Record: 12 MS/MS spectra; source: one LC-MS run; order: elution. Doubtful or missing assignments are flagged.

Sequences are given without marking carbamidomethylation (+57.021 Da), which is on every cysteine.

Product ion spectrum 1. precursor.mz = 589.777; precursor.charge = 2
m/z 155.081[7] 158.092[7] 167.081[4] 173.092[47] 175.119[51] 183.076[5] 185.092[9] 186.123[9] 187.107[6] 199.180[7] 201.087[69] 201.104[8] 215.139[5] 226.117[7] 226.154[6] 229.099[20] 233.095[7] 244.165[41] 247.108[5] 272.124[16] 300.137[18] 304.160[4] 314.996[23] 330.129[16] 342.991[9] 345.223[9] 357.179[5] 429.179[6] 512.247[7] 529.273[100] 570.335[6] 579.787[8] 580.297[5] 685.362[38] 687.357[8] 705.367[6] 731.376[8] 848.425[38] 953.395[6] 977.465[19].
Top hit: AEEYGVPQER via the M+1 peak
Assignment confidence: 99%
Modifications: none
Molecular formula: C50H76N14O19
Theoretical neutral mass: 1176.5411 Da
Protein: DNA (cytosine-5-)-methyltransferase (SPO1049, Q5LUK5)
Matched peaks:
ion	m/z
y1	175.119
y2	304.160
y4	529.273
y6	685.362
y7	848.425
y8	977.465
b2	201.087
b3	330.129
y1-17	158.092
y4-17	512.247
b2-18	183.076
a2	173.092
internal-PQ	226.117

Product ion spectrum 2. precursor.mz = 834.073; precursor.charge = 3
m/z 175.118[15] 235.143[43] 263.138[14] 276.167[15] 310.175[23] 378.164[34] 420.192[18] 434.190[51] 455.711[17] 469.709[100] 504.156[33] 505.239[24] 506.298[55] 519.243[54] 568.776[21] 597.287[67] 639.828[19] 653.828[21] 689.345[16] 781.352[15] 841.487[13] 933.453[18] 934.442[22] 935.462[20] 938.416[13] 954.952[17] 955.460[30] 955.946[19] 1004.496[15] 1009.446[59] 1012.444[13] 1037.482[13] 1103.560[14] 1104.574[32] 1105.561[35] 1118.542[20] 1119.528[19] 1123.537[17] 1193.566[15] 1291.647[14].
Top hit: TAYHEAGHAVVGLALPMCDPVYK via the M+1 peak
Assignment confidence: 99%
Modifications: only the fixed ones
Molecular formula: C112H171N29O32S2
Theoretical neutral mass: 2498.2086 Da
Protein: ATP-dependent zinc metalloprotease FtsH (ftsH, Q5LNU8)
Matched peaks:
ion	m/z
y2	310.175
y4	506.298
y6	781.352
y8	1009.446
b8^2	434.190
b9	938.416
b9^2	469.709
b10	1037.482
b10^2	519.243
b11^2	568.776
b12	1193.566
b12^2	597.287
b13^2	653.828
b14^2	689.345
b11-18	1118.542
internal-VY-28	235.143
internal-VY	263.138
internal-PMCD	504.156

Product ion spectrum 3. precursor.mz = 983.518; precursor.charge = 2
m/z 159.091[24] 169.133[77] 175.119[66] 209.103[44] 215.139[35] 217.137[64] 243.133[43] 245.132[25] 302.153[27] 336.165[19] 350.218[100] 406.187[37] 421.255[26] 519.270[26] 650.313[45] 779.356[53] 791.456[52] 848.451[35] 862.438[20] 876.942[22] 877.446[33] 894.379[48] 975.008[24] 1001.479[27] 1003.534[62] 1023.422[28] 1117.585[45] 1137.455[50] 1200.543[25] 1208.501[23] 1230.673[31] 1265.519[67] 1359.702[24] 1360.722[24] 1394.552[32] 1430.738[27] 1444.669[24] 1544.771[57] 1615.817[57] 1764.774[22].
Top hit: IVHANAELNPDLFWAVR via the M+1 peak
Assignment confidence: 99%
Modifications: none
Molecular formula: C91H137N25O24
Theoretical neutral mass: 1964.0268 Da
Protein: Oxidoreductase, FAD-binding protein (SPOA0208, Q5LL21)
Matched peaks:
ion	m/z
y1	175.119
y6	791.456
y8	1003.534
y9	1117.585
y11	1359.702
y12	1430.738
y13	1544.771
y14	1615.817
y15^2	876.942
b3	350.218
b4	421.255
internal-HA	209.103
internal-EL-28	215.139
internal-EL	243.133
imm. W	159.091
y15^2 13C	877.446

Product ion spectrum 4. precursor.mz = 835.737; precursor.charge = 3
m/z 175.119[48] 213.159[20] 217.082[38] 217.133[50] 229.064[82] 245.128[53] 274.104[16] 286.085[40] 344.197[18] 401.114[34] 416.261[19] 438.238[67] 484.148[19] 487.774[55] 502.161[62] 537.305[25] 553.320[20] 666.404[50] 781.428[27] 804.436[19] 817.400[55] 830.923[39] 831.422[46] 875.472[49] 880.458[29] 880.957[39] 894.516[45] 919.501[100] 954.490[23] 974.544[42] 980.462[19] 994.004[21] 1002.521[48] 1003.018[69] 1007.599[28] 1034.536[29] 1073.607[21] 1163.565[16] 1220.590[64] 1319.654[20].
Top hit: MN[-17.0265]GDTPFVTDEGNHILDLHLQR
Assignment confidence: 40%
Matched peaks:
ion	m/z
y1	175.119
y3	416.261
y4	553.320
y5	666.404
y6	781.428
y7	894.516
y8	1007.599
y14^2	830.923
y15^2	880.458
y17^2	1002.521
b2	229.064
b3	286.085
b4	401.114
b5	502.161
y17-17^2	994.004
b5-18	484.148
internal-GDT	274.104
internal-PFV	344.197
y14^2 13C	831.422
y15^2 13C	880.957
y17^2 13C	1003.018

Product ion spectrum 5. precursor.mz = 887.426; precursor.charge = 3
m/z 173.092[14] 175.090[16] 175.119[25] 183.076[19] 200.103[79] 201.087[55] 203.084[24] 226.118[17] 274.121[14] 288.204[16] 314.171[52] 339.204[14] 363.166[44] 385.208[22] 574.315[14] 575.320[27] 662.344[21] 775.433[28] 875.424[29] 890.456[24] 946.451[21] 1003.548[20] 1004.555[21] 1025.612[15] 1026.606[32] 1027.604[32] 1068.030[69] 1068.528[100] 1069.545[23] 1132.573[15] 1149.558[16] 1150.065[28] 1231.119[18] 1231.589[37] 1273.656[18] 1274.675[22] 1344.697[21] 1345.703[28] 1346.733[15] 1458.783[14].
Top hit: AQYYPVSEVPEGDTVLDISGTELR, carrying a sodium ion in place of a proton (+21.982 Da) at an undetermined site
Assignment confidence: 40%
Matched peaks:
ion	m/z
y1	175.119
y2	288.204
y5	575.320
y6	662.344
y7	775.433
y8	890.456
y9	1003.548
y20^2	1068.030
y21^2	1149.558
b2	200.103
b3	363.166
b2-17	183.076
y9 13C	1004.555
y20^2 13C	1068.528
y21^2 13C	1150.065

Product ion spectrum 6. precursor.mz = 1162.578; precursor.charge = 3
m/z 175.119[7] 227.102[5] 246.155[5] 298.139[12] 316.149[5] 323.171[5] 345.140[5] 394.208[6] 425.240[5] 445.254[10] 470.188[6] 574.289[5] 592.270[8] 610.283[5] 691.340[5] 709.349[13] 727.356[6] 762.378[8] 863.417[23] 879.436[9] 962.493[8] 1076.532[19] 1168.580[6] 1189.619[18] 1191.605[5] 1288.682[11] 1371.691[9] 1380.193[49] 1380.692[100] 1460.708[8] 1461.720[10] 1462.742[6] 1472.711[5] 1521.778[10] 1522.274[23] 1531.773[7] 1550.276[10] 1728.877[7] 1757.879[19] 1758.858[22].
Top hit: VSEAGPSVPVEVLGLNGTPEAGDVLNVTSTEAQAR + a sodium ion in place of a proton (+21.982 Da) (site open)
Assignment confidence: 90%
Protein: Translation initiation factor IF-2 (infB, Q5LWL4)
Matched peaks:
ion	m/z
y1	175.119
y2	246.155
y4	445.254
y5	574.289
y7	762.378
y8	863.417
y9	962.493
y10	1076.532
y11	1189.619
y12	1288.682
y14	1460.708
y15	1531.773
y17	1757.879
y17^2	879.436
y27^2	1380.193
y30^2	1521.778
y31^2	1550.276
b3	316.149
b8	727.356
b18	1728.877
y27-17^2	1371.691
b3-18	298.139
b7-18	610.283
b8-18	709.349
internal-PE	227.102
internal-SEAG	345.140
internal-PEAGD	470.188
y27^2 13C	1380.692
y14 13C	1461.720
y30^2 13C	1522.274

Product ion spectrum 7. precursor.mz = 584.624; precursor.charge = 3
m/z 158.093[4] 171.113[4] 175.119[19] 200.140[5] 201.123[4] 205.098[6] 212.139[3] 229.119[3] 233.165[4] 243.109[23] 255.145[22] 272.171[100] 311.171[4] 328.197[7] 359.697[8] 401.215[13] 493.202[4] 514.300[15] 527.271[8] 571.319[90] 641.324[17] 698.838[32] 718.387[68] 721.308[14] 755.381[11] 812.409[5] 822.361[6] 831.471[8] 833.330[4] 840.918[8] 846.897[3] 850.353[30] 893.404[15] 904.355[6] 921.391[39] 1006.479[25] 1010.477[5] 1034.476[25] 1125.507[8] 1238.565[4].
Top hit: AGNIDLDEALFGLEPR and a sodium ion in place of a proton (+21.982 Da), position not fixed by the fragments
Assignment confidence: 90%
Protein: Large ribosomal subunit protein uL4 (rplD, Q5LLU7)
Matched peaks:
ion	m/z
y1	175.119
y2	272.171
y3	401.215
y4	514.300
y5	571.319
y6	718.387
y6^2	359.697
y7	831.471
y11^2	641.324
y12^2	698.838
y13^2	755.381
y14^2	812.409
y15^2	840.918
b3	243.109
b7	721.308
b8	850.353
b9	921.391
b10	1034.476
b12	1238.565
y1-17	158.093
y2-17	255.145
b8-17	833.330
a8	822.361
a10	1006.479
internal-GL	171.113
internal-ID-28	201.123
internal-FG	205.098
internal-ID	229.119

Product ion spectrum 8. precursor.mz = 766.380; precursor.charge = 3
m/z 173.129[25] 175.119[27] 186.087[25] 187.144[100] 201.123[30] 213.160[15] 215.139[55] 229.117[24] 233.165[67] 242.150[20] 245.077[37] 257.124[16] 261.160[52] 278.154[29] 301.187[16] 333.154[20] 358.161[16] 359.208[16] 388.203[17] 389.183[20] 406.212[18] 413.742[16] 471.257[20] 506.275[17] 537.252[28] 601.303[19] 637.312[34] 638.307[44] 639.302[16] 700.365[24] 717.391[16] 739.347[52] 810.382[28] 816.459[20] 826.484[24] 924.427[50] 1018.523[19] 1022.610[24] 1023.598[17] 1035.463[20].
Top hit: TLANAFVVLDEAQNATTMQMK via the M+1 peak
Assignment confidence: 98%
Modifications: none
Molecular formula: C98H162N26O33S2
Theoretical neutral mass: 2295.1239 Da
Protein: PhoH-like protein (SPOA0006, Q5LLK3)
Matched peaks:
ion	m/z
y2	278.154
y3	406.212
y4	537.252
y5	638.307
y6	739.347
y7	810.382
y8	924.427
b2	215.139
b5	471.257
b7	717.391
b8	816.459
y3-18	388.203
y3-17	389.183
y9-17	1035.463
b6-17	601.303
b7-17	700.365
a2	187.144
internal-AN	186.087
internal-LD-28	201.123
internal-VL	213.160
internal-LD	229.117
internal-DE	245.077
internal-ANA	257.124
internal-NAF	333.154
internal-LDE	358.161

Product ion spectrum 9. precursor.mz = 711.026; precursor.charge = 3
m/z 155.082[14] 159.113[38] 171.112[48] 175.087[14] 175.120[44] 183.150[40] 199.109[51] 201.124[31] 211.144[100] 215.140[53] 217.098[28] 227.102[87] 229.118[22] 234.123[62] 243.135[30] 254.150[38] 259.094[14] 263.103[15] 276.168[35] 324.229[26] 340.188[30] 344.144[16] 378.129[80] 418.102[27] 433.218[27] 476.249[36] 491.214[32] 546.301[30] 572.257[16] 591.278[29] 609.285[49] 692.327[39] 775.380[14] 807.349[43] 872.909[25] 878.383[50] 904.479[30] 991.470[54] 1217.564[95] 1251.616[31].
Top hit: FDDLVPLIPELADTDAETR via the M+1 peak
Assignment confidence: 99%
Modifications: none
Molecular formula: C94H148N22O34
Theoretical neutral mass: 2129.0528 Da
Protein: tRNA uridine 5-carboxymethylaminomethyl modification enzyme MnmG (mnmG, Q5LWF3)
Matched peaks:
ion	m/z
y1	175.120
y2	276.168
y4	476.249
y5	591.278
y6	692.327
y7	807.349
y8	878.383
y9	991.470
y11	1217.564
y11^2	609.285
b2	263.103
b3	378.129
b4	491.214
internal-PLI	324.229
internal-IPE	340.188
internal-DDL	344.144

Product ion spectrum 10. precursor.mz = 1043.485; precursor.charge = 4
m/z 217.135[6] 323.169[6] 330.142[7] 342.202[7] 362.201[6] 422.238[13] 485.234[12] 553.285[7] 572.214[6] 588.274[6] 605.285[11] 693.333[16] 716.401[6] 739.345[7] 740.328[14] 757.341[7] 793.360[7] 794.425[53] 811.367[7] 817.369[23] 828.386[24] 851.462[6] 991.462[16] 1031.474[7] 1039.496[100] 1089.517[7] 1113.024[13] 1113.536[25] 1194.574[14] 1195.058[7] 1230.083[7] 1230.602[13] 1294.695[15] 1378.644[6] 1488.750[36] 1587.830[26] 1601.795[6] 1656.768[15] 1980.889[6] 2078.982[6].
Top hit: AADGTNNLAPYSFFNGAAYFPPQVMFSTTGSKPDQDNTK via the M+1 peak
Assignment confidence: 75%
Lower-ranked matches: AADGTNNLAPYSFFN[+0.9840]GAAYFPPQVMFSTTGSKPDQDNTK, probability 15%
Protein: Flavin reductase like domain-containing protein (SPO3056, Q5LNZ6)
Matched peaks (top candidate):
ion	m/z
y3	362.201
y5	605.285
y7	817.369
y10	1089.517
y13	1378.644
y15	1656.768
y19^2	1039.496
y19^3	693.333
y20^2	1113.024
y21^2	1194.574
y22^2	1230.083
b8	757.341
b9	828.386
b8-18	739.345
b8-17	740.328
b9-17	811.367
internal-PPQ	323.169
internal-TNN	330.142
internal-PPQV	422.238

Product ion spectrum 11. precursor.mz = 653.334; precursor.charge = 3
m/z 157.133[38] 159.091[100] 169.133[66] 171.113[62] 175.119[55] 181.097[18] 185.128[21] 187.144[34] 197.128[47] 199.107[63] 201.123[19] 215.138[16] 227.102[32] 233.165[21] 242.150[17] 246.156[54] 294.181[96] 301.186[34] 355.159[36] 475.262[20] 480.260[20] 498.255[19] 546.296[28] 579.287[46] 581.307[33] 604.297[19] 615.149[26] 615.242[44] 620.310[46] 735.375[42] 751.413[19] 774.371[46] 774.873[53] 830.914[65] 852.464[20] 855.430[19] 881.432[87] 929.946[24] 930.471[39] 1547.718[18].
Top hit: VPTLGESVTEATVATWFK + a sodium ion in place of a proton (+21.982 Da) (site open)
Assignment confidence: 90%
Protein: Dihydrolipoyllysine-residue succinyltransferase component of 2-oxoglutarate dehydrogenase complex (sucB, Q5LXC8)
Matched peaks:
ion	m/z
y2	294.181
y3	480.260
y4	581.307
y6	751.413
y7	852.464
y14^2	774.371
y15^2	830.914
y16^2	881.432
y17^3	620.310
b2	197.128
y10-18^2	579.287
a2	169.133
internal-LG	171.113
internal-PT-18	181.097
internal-TL-28	187.144
internal-PT	199.107
internal-VT	201.123
internal-TL	215.138
internal-PTLGE	498.255
imm. W	159.091
y14^2 13C	774.873

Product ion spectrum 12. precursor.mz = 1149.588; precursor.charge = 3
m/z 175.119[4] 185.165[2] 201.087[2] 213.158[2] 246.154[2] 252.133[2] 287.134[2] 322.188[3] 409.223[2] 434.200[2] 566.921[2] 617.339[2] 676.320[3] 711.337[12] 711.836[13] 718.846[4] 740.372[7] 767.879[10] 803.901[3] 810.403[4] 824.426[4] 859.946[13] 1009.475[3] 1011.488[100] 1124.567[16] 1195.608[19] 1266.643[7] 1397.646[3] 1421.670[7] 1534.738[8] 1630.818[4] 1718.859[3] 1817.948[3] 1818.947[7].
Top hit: VLAEPRPDMPDEALLAVFSQAAIPSSPYAYAR via the M+1 peak
Assignment confidence: 90%
Modifications: none
Molecular formula: C156H241N39O47S
Theoretical neutral mass: 3444.7388 Da
Protein: Uncharacterized protein (SPO2924, Q5LPC4)
Matched peaks:
ion	m/z
y1	175.119
y2	246.154
y3	409.223
y6	740.372
y9	1011.488
y10	1124.567
y11	1195.608
y12	1266.643
b2	213.158
b13	1421.670
b13^2	711.337
b14	1534.738
b14^2	767.879
b15^2	824.426
b16	1718.859
b16^2	859.946
b17	1817.948
b15-17	1630.818
a2	185.165
internal-AE	201.087
internal-SQA	287.134
internal-FSQA	434.200
b13^2 13C	711.836
b17 13C	1818.947

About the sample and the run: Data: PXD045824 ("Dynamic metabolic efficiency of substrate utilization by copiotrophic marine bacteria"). The study's record names Alteromonas macleodii and Ruegeria pomeroyi DSS-3. Sample conditions: strain: DSS-3; material: cells; medium: acetate. Digestion of the proteins employed trypsin. The peptides were measured on Orbitrap Fusion.